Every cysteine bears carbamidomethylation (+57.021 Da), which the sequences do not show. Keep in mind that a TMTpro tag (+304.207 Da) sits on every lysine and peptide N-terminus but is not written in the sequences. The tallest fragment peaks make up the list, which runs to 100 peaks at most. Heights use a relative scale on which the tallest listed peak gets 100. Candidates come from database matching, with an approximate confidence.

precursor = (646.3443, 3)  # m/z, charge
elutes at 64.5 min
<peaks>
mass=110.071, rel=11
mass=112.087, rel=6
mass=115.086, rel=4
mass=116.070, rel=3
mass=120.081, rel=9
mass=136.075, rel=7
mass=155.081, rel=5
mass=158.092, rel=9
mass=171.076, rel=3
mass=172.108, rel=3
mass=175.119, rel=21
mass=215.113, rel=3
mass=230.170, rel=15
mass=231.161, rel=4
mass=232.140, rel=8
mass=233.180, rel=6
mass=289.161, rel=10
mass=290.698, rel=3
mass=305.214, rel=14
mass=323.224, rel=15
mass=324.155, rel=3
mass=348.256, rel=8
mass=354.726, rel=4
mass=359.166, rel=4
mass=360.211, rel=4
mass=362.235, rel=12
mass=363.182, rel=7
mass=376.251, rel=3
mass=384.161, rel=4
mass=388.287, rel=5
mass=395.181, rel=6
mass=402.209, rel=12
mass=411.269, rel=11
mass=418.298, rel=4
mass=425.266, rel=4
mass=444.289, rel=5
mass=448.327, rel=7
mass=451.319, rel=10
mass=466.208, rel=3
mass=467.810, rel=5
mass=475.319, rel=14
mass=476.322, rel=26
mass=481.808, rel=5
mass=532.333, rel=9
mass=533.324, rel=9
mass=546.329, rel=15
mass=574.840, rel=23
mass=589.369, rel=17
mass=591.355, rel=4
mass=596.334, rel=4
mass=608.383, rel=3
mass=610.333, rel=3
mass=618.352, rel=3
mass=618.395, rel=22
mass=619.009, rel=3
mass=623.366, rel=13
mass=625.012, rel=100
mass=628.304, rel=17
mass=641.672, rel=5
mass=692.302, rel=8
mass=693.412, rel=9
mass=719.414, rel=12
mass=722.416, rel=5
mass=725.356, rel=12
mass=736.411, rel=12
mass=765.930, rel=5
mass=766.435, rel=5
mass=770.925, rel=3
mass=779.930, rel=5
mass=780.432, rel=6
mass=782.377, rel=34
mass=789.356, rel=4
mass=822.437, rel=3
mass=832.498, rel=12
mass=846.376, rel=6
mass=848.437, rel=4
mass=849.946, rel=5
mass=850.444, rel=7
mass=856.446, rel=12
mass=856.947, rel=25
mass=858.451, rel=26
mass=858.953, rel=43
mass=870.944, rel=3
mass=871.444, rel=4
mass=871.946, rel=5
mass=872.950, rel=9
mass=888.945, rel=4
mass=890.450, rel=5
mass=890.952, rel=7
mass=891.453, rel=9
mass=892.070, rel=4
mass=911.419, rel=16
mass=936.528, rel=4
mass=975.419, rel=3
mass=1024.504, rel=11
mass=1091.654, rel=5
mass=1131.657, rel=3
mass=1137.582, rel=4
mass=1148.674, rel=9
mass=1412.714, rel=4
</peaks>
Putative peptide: RFQLLEGPPESM[Oxidation]GR
P(correct): 0.99
Elemental formula: C78[13C]7H138N22[15N]2O25S
Precursor error: -2.6 ppm
Intensity explained: 50%
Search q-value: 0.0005
Order not fixed by the main ion series: Q3-L4, P9-E10
Explained peaks:
112.09  imm(R-NH3)
120.08  imm(F)
158.09  y(1)-NH3
175.12  y(1)
215.11  y(2)-NH3
231.16  b(1)^2+
232.14  y(2)
305.21  tag ion
324.16  int PPE
360.21  b(3)-NH3^2+
363.18  y(7)-CH4SO^2+
395.18  y(7)^2+
402.21  y(4)-CH4SO
425.27  b(4)^2+
466.21  y(4)
481.81  b(5)^2+
546.33  b(6)^2+
574.84  b(7)^2+
591.36  b(2)-NH3
608.38  b(2)
623.37  b(8)^2+
625.01  precursor-CH4SO^3+
628.30  y(6)-CH4SO
692.30  y(6)
719.41  b(3)-NH3
725.36  y(7)-CH4SO
736.41  b(10)^2+
770.93  b(11)-H2O^2+
779.93  b(11)^2+
780.43  b(11)^2+ iso1
782.38  y(8)-CH4SO
789.36  y(7)
832.50  b(4)-NH3
846.38  y(8)
872.95  b(13)-H2O^2+
911.42  y(9)-CH4SO
975.42  y(9)
1024.50  y(10)-CH4SO
1091.65  b(6)
1137.58  y(11)-CH4SO
1148.67  b(7)
1412.71  y(13)-CH4SO

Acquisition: Derived from Homo sapiens. enzyme=trypsin. Fragment spectra were generated by HCD and measured on Orbitrap Exploris 480.